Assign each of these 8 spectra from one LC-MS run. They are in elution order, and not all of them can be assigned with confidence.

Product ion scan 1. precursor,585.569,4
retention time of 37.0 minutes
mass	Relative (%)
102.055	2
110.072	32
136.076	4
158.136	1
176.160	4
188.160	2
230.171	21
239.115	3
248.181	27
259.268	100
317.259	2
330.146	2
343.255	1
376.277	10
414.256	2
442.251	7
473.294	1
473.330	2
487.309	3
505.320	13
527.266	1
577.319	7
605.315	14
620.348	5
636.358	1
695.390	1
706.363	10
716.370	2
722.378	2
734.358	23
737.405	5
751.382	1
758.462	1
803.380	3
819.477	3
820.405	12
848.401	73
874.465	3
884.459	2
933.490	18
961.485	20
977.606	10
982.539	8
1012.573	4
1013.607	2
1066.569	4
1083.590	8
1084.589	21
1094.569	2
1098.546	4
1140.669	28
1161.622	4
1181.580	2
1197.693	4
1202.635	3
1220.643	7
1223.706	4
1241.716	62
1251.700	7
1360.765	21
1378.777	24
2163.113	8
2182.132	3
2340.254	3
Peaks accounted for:
376.277	y1
505.320	y2
620.348	y3
977.606	y4
1140.669	y5
1241.716	y6
1378.777	y7
442.251	b2
605.315	b3
734.358	b4
848.401	b5
961.485	b6
1098.546	b7
487.309	y2-H2O
1223.706	y6-H2O
1360.765	y7-H2O
1181.580	b8-H2O
414.256	a2
577.319	a3
706.363	a4
820.405	a5
933.490	a6
239.115	internal HT
473.294	internal K[TMT6plex]D
636.358	internal YK[TMT6plex]D
737.405	internal TYK[TMT6plex]D
102.055	immonium E
110.072	immonium H
136.076	immonium Y
230.171	intact tag
Candidate: [TMT6plex]-Q[Ammonia-loss]TYENIHTYK[TMT6plex]DEK[TMT6plex], 0.70
Neutral mass: 2338.247 Da

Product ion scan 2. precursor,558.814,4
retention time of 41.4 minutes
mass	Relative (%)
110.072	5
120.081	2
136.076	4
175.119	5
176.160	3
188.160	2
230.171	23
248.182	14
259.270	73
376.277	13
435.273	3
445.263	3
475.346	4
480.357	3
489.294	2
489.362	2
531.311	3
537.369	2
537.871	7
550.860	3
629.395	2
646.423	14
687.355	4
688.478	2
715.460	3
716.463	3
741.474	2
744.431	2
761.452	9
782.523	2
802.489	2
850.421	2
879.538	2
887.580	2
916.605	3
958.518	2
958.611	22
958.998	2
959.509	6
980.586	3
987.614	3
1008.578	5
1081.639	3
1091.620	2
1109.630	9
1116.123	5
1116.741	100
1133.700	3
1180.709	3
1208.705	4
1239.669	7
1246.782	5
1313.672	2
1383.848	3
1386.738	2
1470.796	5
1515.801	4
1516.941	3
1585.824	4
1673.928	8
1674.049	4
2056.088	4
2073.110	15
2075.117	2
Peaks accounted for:
175.119	y1
646.423	y3
761.452	y4
716.463	b2
879.538	b3
1008.578	b4
1109.630	b5
1208.705	b6
1470.796	b8
1585.824	b9
629.395	y3-NH3
744.431	y4-NH3
1091.620	b5-H2O
688.478	a2
980.586	a4
1081.639	a5
1180.709	a6
1116.123	precursor++
120.081	immonium F
136.076	immonium Y
230.171	intact tag
Candidate: [TMT6plex]-K[TMT6plex]EYETVFDDNK[TMT6plex]R picked at isotope +1, 0.99
Explained intensity: 24% | Backbone bonds with an ion: 8 of 11 | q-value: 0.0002 | Taxon: Bacillus subtilis | Neutral mass: 2231.227 Da (M+1 peak)

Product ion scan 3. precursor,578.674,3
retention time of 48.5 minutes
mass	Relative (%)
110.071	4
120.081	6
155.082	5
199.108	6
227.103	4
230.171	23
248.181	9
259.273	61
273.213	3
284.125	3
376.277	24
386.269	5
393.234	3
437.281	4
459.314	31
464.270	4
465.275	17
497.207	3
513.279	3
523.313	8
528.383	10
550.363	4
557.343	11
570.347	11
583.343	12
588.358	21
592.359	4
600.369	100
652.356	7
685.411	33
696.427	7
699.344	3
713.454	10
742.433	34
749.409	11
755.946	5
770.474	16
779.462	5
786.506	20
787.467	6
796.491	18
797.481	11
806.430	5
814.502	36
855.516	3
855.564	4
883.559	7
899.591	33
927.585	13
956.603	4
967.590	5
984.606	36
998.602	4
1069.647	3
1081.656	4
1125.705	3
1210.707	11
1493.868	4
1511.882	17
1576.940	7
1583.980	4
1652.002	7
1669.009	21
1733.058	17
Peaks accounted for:
376.277	y1
523.313	y2
652.356	y3
749.409	y4
806.430	y5
386.269	b1
600.369	b3
713.454	b4
814.502	b5
927.585	b6
984.606	b7
1081.656	b8
1210.707	b9
459.314	y2-CH4SO
588.358	y3-CH4SO
685.411	y4-CH4SO
742.433	y5-CH4SO
855.516	y6-CH4SO
1069.647	y8-CH4SO
583.343	b3-NH3
696.427	b4-NH3
796.491	b5-H2O
797.481	b5-NH3
786.506	a5
899.591	a6
284.125	internal GPE
230.171	intact tag
Candidate: [TMT6plex]-RVDITLGPEM[Oxidation]K[TMT6plex] picked at isotope +1, 0.99
Explained intensity: 63% | Backbone bonds with an ion: 9 of 10 | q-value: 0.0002 | Taxon: Bacillus subtilis | Neutral mass: 1733.000 Da (M+1 peak)

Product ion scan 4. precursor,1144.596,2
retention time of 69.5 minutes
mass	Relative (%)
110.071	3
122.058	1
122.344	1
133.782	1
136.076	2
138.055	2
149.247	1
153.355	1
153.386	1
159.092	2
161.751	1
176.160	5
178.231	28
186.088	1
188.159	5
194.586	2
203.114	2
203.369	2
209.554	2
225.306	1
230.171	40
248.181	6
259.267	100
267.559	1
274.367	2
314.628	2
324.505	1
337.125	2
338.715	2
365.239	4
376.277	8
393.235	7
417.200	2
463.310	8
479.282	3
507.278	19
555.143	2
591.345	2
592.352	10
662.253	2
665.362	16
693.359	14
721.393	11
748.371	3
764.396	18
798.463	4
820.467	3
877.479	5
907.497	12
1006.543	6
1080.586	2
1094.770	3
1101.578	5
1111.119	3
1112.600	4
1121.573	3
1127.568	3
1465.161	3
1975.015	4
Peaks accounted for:
376.277	y1
463.310	y2
592.352	y3
721.393	y4
820.467	y5
907.497	y6
393.235	b1
507.278	b2
693.359	b3
764.396	b4
877.479	b5
1101.578	b7-H2O
365.239	a1
479.282	a2
665.362	a3
136.076	immonium Y
159.092	immonium W
230.171	intact tag
Candidate: [TMT6plex]-YNWALQNM[Oxidation]ISVEESK[TMT6plex] picked at isotope +2, 0.90
Explained intensity: 46% | Backbone bonds with an ion: 11 of 14 | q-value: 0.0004 | Taxon: Bacillus subtilis | Neutral mass: 2287.177 Da (M+2 peak)

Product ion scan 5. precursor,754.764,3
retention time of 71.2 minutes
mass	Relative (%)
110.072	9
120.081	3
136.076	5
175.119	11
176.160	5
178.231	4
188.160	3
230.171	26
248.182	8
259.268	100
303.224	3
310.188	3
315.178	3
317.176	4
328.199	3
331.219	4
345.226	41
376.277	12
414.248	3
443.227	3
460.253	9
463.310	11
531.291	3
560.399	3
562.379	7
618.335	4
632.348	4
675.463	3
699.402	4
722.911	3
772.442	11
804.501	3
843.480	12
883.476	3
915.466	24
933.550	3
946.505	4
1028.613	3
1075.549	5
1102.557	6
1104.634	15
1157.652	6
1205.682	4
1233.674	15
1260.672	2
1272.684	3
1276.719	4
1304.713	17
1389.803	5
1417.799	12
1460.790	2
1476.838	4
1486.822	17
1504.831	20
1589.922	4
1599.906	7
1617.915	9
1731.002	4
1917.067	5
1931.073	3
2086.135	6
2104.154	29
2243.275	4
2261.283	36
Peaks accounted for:
175.119	y1
345.226	y3
460.253	y4
531.291	y5
1028.613	y10
1157.652	y11
1272.684	y12
1931.073	y16
331.219	b1
632.348	b4
1104.634	b6
1233.674	b7
1304.713	b8
1417.799	b9
1504.831	b10
1617.915	b11
1731.002	b12
1917.067	b14
328.199	y3-NH3
443.227	y4-NH3
1486.822	b10-H2O
1599.906	b11-H2O
303.224	a1
1205.682	a7
1276.719	a8
1389.803	a9
1476.838	a10
1589.922	a11
2261.283	precursor
230.171	intact tag
Candidate: [TMT6plex]-TTAEK[TMT6plex]DEALSLIAN[Deamidated]GLR picked at isotope +1, 0.90
Explained intensity: 49% | Backbone bonds with an ion: 13 of 16 | Taxon: Bacillus subtilis | Neutral mass: 2261.270 Da (M+1 peak)

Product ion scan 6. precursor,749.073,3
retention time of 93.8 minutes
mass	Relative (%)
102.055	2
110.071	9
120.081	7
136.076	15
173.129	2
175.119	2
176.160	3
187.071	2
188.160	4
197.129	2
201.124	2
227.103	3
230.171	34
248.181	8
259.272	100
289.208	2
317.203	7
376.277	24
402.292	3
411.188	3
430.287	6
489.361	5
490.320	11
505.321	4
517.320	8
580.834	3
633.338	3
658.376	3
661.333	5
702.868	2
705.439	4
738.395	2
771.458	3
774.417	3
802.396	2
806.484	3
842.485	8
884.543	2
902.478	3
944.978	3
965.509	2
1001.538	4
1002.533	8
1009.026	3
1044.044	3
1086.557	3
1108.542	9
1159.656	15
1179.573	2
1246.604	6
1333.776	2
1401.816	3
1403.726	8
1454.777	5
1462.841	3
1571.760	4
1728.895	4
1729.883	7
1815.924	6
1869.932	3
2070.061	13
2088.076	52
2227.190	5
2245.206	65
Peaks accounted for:
376.277	y1
505.321	y2
705.439	y4
806.484	y5
1403.726	y10
1728.895	y13
1815.924	y14
317.203	b1
430.287	b2
517.320	b3
842.485	b6
1108.542	b8
1179.573	b9
1869.932	b15
289.208	a1
402.292	a2
2245.206	precursor
102.055	immonium E
120.081	immonium F
230.171	intact tag
Candidate: [TMT6plex]-SLSPLDEDAIFTSLEK[TMT6plex] with a sodium ion in place of a proton (+21.982 Da) (unlocalised), 0.90
Taxon: Bacillus subtilis | Neutral mass: 2244.197 Da

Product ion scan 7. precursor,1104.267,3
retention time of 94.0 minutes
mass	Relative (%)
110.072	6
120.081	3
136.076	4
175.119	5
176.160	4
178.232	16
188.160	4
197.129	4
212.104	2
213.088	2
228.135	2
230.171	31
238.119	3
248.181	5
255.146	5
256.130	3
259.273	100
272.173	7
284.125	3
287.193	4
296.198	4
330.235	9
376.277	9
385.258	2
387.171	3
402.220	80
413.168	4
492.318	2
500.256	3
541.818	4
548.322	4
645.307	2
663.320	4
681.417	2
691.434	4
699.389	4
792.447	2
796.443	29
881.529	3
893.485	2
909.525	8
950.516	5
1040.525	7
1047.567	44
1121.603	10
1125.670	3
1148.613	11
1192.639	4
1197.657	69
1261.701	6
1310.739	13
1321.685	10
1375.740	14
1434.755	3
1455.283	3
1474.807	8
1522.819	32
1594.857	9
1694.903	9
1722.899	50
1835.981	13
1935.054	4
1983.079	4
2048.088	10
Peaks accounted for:
175.119	y1
272.173	y2
385.258	y3
548.322	y4
792.447	y6
950.516	y8
1047.567	y9
1148.613	y10
1261.701	y11
1375.740	y12
1474.807	y13
287.193	b1
402.220	b2
541.818	b6++
1197.657	b7
1310.739	b8
1522.819	b10
1722.899	b12
1835.981	b13
1935.054	b14
255.146	y2-NH3
1694.903	a12
213.088	internal DP
228.135	internal NL
238.119	internal TPG-H2O
256.130	internal TPG
284.125	internal PDA
387.171	internal PGTM
413.168	internal PDAE
500.256	internal PGTML
663.320	internal PGTMLY
681.417	internal PPK[TMT6plex]E
699.389	internal PK[TMT6plex]ED
796.443	internal PPK[TMT6plex]ED
909.525	internal PPK[TMT6plex]EDL
136.076	immonium Y
230.171	intact tag
Candidate: [TMT6plex]-GDPPK[TMT6plex]EDLPDAEIVNLTPGTMLYLPR picked at isotope +1, 0.99
Explained intensity: 67% | Backbone bonds with an ion: 18 of 25 | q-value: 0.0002 | Taxon: Bacillus subtilis | Neutral mass: 3309.779 Da (M+1 peak)

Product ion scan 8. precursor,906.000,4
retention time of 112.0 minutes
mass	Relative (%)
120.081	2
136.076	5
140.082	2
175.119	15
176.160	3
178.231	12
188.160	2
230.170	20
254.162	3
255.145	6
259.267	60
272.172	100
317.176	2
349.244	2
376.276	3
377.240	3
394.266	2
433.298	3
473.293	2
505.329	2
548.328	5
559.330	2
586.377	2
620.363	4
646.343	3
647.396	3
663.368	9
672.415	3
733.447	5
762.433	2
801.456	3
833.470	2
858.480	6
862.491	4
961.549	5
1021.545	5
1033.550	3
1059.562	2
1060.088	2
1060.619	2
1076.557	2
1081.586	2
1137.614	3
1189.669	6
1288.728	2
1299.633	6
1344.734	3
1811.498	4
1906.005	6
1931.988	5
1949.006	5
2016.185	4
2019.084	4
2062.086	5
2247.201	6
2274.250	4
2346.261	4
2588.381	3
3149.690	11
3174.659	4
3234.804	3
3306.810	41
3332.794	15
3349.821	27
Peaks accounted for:
175.119	y1
2019.084	y15
559.330	b3
672.415	b4
1076.557	b8
230.170	intact tag
Candidate: [TMT6plex]-TEVLSTSEVAEILNVNK[TMT6plex]QRM[Oxidation]SALINTER picked at isotope +1, 0.30
Neutral mass: 3619.971 Da (M+1 peak)

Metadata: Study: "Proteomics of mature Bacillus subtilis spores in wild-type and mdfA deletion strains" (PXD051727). This sample is of Bacillus subtilis PY79 origin. Conditions of this sample: strain: PY79; material: mature spores; extract: high pH reversed-phase peptide fraction; fraction: 4. Enzyme: trypsin. Spectra from Orbitrap Fusion.